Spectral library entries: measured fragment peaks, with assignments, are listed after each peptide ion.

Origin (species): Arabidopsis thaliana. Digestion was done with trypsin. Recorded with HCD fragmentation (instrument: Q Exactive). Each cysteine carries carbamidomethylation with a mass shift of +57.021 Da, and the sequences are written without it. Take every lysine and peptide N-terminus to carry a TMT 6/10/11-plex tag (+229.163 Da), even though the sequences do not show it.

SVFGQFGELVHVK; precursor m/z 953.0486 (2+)
(106.057, 67)
(106.064, 41)
(110.070, 126) "imm(H)"
(120.080, 149) "imm(F)"
(136.075, 76)
(141.283, 39)
(144.770, 37)
(148.531, 42)
(148.787, 41)
(159.091, 94)
(167.061, 36)
(172.354, 45)
(173.458, 713)
(175.118, 328)
(185.092, 92)
(188.159, 86)
(210.025, 87)
(227.100, 82)
(230.170, 999) "whole tag"
(235.973, 73)
(248.179, 309)
(251.995, 75)
(263.091, 81)
(269.567, 77)
(273.130, 75)
(274.879, 46)
(317.200, 201) "b1"
(341.136, 104)
(376.276, 788) "y1"
(387.597, 90)
(400.277, 171)
(406.628, 79)
(412.954, 82)
(416.269, 161) "b2"
(475.344, 252) "y2"
(489.361, 99)
(529.874, 80)
(557.743, 77)
(562.349, 122)
(563.341, 149) "b3"
(566.209, 79)
(573.332, 89)
(612.406, 158) "y3"
(619.941, 87)
(621.219, 88)
(621.340, 120)
(677.369, 197)
(678.361, 98)
(702.824, 86)
(711.467, 91) "y4"
(716.398, 149)
(727.932, 82)
(752.386, 78)
(787.416, 160)
(834.447, 114)
(836.395, 90)
(853.448, 89)
(857.440, 92)
(863.470, 151)
(875.431, 79)
(876.467, 138)
(895.485, 93) "b6"
(899.500, 78)
(914.505, 105)
(924.513, 87)
(925.011, 110)
(932.499, 348)
(933.020, 186)
(941.505, 235)
(944.550, 155) "precursor-NH3++"
(945.033, 341)
(946.021, 677)
(950.431, 80)
(1008.543, 80)
(1016.998, 129)
(1018.435, 102)
(1019.542, 86)
(1020.524, 79)
(1035.422, 82)
(1063.581, 86)
(1078.574, 81)
(1081.558, 139) "b8"
(1082.559, 144) "b8 isotope"
(1150.587, 84)
(1158.717, 81)
(1173.097, 91)
(1185.575, 75)
(1194.107, 83)
(1195.636, 145)
(1212.640, 80)
(1229.270, 77)
(1251.191, 80)
(1284.677, 75)
(1293.680, 111) "b10"
(1294.699, 97)
(1344.782, 114)
(1377.078, 106)
(1433.768, 103)
(1749.004, 91)
(1750.984, 89)
How sure: high

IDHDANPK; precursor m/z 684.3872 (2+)
(110.071, 22) "imm(H)"
(134.513, 22)
(134.625, 19)
(134.848, 18)
(149.044, 21)
(158.129, 19)
(159.133, 23)
(173.149, 27)
(173.449, 97)
(175.119, 18)
(175.156, 37)
(176.159, 38)
(188.159, 25)
(221.084, 27)
(229.166, 26)
(230.170, 582) "whole tag"
(239.094, 42)
(247.758, 17)
(248.180, 32)
(253.093, 57) "internal DH"
(285.011, 24)
(315.259, 162) "a1"
(316.202, 34)
(341.019, 29)
(343.254, 242) "b1"
(355.071, 66)
(358.226, 19)
(359.028, 189)
(360.281, 21)
(376.275, 102) "y1"
(386.299, 17)
(406.210, 18)
(406.698, 17)
(429.088, 56)
(438.173, 26) "internal HDAN"
(439.156, 25) "internal DHDA"
(448.225, 19) "b6++"
(455.318, 18) "y2-H2O"
(455.748, 27) "y6++"
(457.279, 27)
(458.280, 867) "b2"
(472.324, 45)
(473.328, 999) "y2"
(513.258, 32) "y7++"
(553.203, 50)
(565.276, 20)
(567.349, 46) "a3"
(569.362, 20) "y3-H2O"
(570.345, 38) "y3-NH3"
(572.805, 25)
(587.373, 135) "y3"
(595.338, 141) "b3"
(605.329, 34)
(605.825, 34)
(606.327, 58)
(612.373, 18)
(613.351, 20)
(657.406, 18)
(658.408, 553) "y4"
(662.326, 38)
(675.383, 222) "precursor-H2O++"
(675.881, 232) "precursor-H2O++ isotope"
(676.372, 91)
(709.357, 37)
(710.365, 546) "b4"
(738.323, 23)
(741.326, 17)
(753.387, 34)
(756.373, 18)
(773.435, 228) "y5"
(781.402, 169) "b5"
(798.421, 28)
(805.345, 17)
(850.412, 31)
(867.454, 100) "a6"
(868.440, 26)
(878.417, 33) "b6-NH3"
(892.476, 21) "y6-H2O"
(893.459, 31) "y6-NH3"
(893.649, 18)
(895.446, 508) "b6"
(910.493, 519) "y6"
(992.493, 38) "b7"
(1008.500, 33) "y7-NH3"
(1009.491, 30)
(1010.516, 41)
(1025.521, 238) "y7"
(1035.503, 18)
(1052.537, 18)
(1138.601, 129)
(1191.627, 20)
(1192.627, 100)
(1193.614, 164)
(1194.633, 78)
(1195.648, 86)
(1196.620, 36)
(1209.641, 247)
(1210.644, 597)
(1213.647, 363)
(1331.609, 17)
How sure: high

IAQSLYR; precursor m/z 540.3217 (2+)
(110.071, 629)
(116.070, 62)
(120.080, 151)
(136.075, 567) "imm(Y)"
(143.116, 70)
(158.091, 134) "y1-NH3"
(171.111, 59)
(173.150, 65)
(173.443, 126)
(173.462, 171)
(175.119, 526) "y1"
(188.159, 64)
(230.170, 999) "whole tag"
(244.008, 63)
(248.180, 470)
(250.160, 63)
(262.151, 96)
(281.017, 61)
(311.134, 61)
(315.258, 172) "a1"
(321.153, 195) "y2-NH3"
(324.184, 317)
(338.179, 70) "y2"
(343.254, 283) "b1"
(345.196, 73)
(348.202, 180)
(352.212, 98)
(361.348, 59)
(362.201, 230)
(363.021, 62)
(365.237, 86)
(367.700, 66)
(376.276, 484)
(397.718, 134)
(400.273, 202)
(410.117, 69)
(414.289, 72) "b2"
(423.813, 92)
(434.673, 62)
(435.223, 61)
(447.312, 114)
(471.308, 114)
(472.297, 115)
(473.255, 93)
(473.324, 127)
(487.305, 129)
(490.317, 180)
(503.436, 59)
(505.320, 151)
(519.344, 122)
(525.633, 78)
(529.781, 58)
(531.320, 66) "precursor-H2O++"
(538.303, 64) "y4"
(542.351, 205) "b3"
(558.346, 128)
(572.448, 66)
(574.333, 69)
(575.312, 66)
(585.345, 98)
(586.337, 501)
(589.386, 205)
(594.357, 78)
(602.293, 105)
(606.365, 239)
(611.368, 107) "b4-H2O"
(616.362, 107)
(616.807, 83)
(629.378, 327) "b4"
(666.357, 98) "y5"
(671.373, 77)
(689.381, 62)
(695.393, 381)
(701.397, 64)
(703.418, 308)
(714.462, 60)
(715.456, 100)
(716.426, 73)
(716.852, 61)
(723.398, 164)
(724.459, 70) "b5-H2O"
(725.458, 79)
(730.354, 183)
(730.936, 106)
(731.440, 222)
(732.442, 223)
(736.452, 192)
(737.394, 294) "y6"
(742.466, 294) "b5"
(773.388, 76)
(802.414, 72)
(803.404, 732)
(850.477, 180)
(877.503, 79)
(905.511, 180)
(906.532, 95)
(916.494, 76)
(921.519, 373)
(922.520, 908)
(925.520, 373)
How sure: high

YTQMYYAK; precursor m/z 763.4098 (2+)
(110.071, 26)
(120.080, 19)
(136.076, 55) "imm(Y)"
(152.073, 31)
(152.186, 22)
(173.149, 30)
(173.455, 176)
(175.118, 53)
(175.156, 36)
(176.159, 40)
(186.153, 19)
(188.159, 76)
(229.168, 35)
(230.114, 46) "internal TQ"
(230.170, 999) "whole tag"
(248.179, 76)
(361.218, 51)
(365.238, 200) "a1"
(376.275, 333) "y1"
(393.233, 323) "b1"
(406.428, 21)
(418.207, 19)
(423.168, 24) "internal QMY"
(447.313, 318) "y2"
(450.257, 29)
(466.286, 44) "a2"
(473.330, 20)
(476.264, 21)
(494.282, 190) "b2"
(511.310, 37)
(524.217, 21) "internal TQMY"
(529.319, 42)
(545.601, 18)
(578.312, 39)
(594.342, 113) "a3"
(604.327, 51) "b3-H2O"
(609.373, 24)
(610.375, 296) "y3"
(616.341, 29)
(618.648, 20)
(621.342, 27)
(622.339, 320) "b3"
(628.341, 21)
(693.409, 18)
(709.383, 26)
(722.399, 21)
(725.384, 89) "a4"
(729.381, 81)
(729.872, 90)
(741.406, 48)
(741.902, 72)
(752.374, 26)
(753.379, 352) "b4"
(754.901, 109) "precursor-NH3++"
(772.438, 43)
(773.440, 322) "y4"
(830.415, 152)
(857.391, 18)
(868.510, 26)
(875.466, 36)
(879.936, 33)
(888.455, 90)
(902.746, 19)
(904.480, 226) "y5"
(906.459, 29)
(915.448, 30)
(916.442, 392) "b5"
(963.984, 29)
(966.172, 34)
(966.509, 27)
(966.855, 31)
(976.457, 19)
(1014.552, 21)
(1015.503, 40) "y6-NH3"
(1031.545, 21)
(1032.534, 123) "y6"
(1034.526, 18)
(1035.509, 19)
(1050.509, 18)
(1051.522, 82)
(1065.510, 25)
(1066.040, 31)
(1067.061, 18)
(1079.507, 268) "b6"
(1128.147, 18)
(1133.587, 295) "y7"
(1150.543, 153) "b7"
(1167.572, 21)
(1168.560, 55)
(1296.655, 150)
(1298.676, 21)
(1323.688, 19)
(1325.642, 20)
(1326.674, 18)
(1349.668, 25)
(1350.674, 53)
(1351.665, 65)
(1354.626, 18)
(1367.684, 334)
(1368.684, 806)
How sure: high